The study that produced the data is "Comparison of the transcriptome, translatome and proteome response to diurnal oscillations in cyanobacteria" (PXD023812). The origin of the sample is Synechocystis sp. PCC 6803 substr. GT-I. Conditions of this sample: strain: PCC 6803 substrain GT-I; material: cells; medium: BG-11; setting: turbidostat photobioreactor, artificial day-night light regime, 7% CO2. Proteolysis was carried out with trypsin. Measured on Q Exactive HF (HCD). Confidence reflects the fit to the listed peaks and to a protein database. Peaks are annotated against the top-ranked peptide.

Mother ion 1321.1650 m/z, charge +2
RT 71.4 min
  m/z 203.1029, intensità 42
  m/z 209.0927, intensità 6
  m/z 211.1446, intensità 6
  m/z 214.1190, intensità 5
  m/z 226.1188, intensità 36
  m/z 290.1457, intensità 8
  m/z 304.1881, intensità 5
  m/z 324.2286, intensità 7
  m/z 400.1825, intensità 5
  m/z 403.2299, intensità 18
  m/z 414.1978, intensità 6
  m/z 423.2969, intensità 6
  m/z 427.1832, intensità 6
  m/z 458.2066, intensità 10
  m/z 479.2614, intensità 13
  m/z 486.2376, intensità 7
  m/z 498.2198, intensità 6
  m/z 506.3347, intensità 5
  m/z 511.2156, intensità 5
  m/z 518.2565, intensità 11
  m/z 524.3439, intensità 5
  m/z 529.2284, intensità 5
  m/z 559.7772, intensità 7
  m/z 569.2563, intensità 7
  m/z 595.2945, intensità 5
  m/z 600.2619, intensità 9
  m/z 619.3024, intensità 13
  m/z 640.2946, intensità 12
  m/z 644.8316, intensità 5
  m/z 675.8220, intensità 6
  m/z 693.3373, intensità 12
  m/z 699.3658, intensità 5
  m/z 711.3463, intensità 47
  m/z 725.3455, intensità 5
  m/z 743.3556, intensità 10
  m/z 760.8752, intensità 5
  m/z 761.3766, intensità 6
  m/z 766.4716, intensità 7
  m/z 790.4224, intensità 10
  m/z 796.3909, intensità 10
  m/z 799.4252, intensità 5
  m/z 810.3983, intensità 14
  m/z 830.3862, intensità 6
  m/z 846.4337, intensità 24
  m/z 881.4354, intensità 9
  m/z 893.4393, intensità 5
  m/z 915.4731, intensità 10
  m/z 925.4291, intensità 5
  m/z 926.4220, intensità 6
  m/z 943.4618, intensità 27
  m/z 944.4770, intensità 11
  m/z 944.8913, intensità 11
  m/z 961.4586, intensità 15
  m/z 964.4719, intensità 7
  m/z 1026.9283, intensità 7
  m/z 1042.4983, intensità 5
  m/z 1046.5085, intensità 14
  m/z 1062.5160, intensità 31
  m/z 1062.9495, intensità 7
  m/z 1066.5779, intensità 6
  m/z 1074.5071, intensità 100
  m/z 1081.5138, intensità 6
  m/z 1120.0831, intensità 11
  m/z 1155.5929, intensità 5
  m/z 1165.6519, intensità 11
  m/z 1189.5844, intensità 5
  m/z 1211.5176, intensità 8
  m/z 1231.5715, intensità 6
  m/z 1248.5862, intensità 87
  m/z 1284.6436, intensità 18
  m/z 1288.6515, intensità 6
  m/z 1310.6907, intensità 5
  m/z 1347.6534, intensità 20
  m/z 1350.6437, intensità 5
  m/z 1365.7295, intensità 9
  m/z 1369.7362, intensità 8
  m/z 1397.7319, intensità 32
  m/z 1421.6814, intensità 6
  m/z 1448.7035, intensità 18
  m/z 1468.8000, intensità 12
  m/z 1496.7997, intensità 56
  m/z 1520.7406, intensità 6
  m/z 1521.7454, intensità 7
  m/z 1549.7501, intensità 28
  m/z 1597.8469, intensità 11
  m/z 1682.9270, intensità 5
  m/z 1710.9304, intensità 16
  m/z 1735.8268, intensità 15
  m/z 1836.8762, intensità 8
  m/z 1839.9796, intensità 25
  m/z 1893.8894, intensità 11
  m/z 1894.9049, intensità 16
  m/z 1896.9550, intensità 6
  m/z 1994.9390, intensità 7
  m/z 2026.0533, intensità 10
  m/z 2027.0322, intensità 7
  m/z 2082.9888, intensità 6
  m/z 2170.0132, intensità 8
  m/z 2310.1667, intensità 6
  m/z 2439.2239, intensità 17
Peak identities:
* 1074.5071 = b_9
* 1496.7997 = b_13
* 203.1029 = y_2
* 1397.7319 = b_12
* 943.4618 = b_8
* 1839.9796 = b_16
* 1284.6436 = b_11
* 2439.2239 = b_22
* 1710.9304 = b_15
* 1046.5085 = a_9
* 1468.8000 = a_13
* 1597.8469 = b_14
* 1120.0831 = b_20 2+
* 915.4731 = a_8
* 2026.0533 = b_18
* 790.4224 = b_14-H2O 2+
* 1369.7362 = a_12
* 324.2286 = int. PLL
* 423.2969 = int. PLLV
* 830.3862 = b_7
* 414.1978 = int. ENVA
* 2310.1667 = b_21
* 524.3439 = int. PLLVT
* 699.3658 = b_12 2+
* 799.4252 = b_14 2+
* 1155.5929 = b_21 2+
* 1682.9270 = a_15
* 400.1825 = int. GENV
Assignment: MGRLEENIMPLLVTLEGENVAEPS - 0.99
Modified residues: none; Monoisotopic mass: 2640.3139 Da; Error: +0.6 ppm; Bond coverage: 13 of 23; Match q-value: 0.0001; Protein match: Low-affinity Na(+)/H(+) antiporter NhaS1 (nhaS1, P73863); Position in protein: 504-527; Observed mass: 2640.315 Da; Order not shown by the fragments: M1-N7, P10-L11, G17-E18, N19-V20, P23-S24
Likely interfering peptide: MTPQPGVPAEEAAAAVAAESSTGTWTTVWTDNLTDLDR, charge 3, m/z 1320.63; its peaks: y_2 290.1457, y_3 403.2299, b_4 458.2066, y_4 518.2565, y_5 619.3024, b_7 711.3463, y_7 846.4337, y_8 961.4586, y_10 1248.5862, y_11 1347.6534, b_14 1350.6437, b_15 1421.6814, y_12 1448.7035, b_16 1520.7406, y_13 1549.7501, y_14 1735.8268, y_15 1836.8762, y_16 1893.8894, y_17 1994.9390